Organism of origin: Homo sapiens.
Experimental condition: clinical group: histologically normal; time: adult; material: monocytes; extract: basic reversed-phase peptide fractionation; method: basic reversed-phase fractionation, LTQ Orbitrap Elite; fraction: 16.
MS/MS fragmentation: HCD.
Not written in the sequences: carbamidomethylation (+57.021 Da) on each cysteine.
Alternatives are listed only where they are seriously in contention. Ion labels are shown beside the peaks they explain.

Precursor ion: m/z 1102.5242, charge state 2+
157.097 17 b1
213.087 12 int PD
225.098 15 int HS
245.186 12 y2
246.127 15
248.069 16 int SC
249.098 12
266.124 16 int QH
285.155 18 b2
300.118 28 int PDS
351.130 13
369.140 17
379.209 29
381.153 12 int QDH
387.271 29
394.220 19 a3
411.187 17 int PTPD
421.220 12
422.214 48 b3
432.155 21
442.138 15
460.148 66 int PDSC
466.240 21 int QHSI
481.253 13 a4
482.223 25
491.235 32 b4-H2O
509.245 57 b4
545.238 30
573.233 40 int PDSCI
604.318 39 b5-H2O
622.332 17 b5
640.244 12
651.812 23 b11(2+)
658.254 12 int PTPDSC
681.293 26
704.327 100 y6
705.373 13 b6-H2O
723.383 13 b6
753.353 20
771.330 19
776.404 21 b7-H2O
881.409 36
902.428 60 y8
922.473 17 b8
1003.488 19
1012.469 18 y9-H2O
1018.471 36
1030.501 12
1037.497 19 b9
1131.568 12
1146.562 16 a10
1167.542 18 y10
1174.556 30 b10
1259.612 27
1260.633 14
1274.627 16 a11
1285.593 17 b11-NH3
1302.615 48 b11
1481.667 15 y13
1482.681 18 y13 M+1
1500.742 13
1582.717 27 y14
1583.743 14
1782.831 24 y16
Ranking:
- (+43.01)-IQHSITAQDHQPTPDSCII [99%]
PTMs: carbamylation on the N-terminus; Error: +0.5 ppm; Explained intensity: 68%; Source protein: Nuclear transport factor 2 (NUTF2, P61970); Taxon: Homo sapiens; Measured neutral mass: 2203.034 Da; Stretches of unproven order: A7-Q8, P12-T13, P14-C17